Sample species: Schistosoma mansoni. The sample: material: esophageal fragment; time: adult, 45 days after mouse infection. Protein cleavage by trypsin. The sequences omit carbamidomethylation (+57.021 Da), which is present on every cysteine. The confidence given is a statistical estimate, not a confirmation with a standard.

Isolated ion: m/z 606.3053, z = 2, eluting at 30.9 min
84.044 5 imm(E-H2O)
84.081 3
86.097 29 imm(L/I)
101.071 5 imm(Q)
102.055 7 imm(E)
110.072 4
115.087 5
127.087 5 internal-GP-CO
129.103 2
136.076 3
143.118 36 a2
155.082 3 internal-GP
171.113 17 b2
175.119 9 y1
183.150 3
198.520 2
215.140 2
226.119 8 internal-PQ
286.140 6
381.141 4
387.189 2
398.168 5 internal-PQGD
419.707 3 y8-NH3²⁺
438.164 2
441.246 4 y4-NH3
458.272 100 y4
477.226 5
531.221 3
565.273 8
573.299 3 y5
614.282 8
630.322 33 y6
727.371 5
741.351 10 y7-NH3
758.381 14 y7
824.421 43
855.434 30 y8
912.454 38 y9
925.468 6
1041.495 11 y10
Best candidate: GLEGPQGDP(ox)GLR
Assignment confidence: likely, 70%
Alternative assignments: -
Precursor neutral mass: 1210.596 Da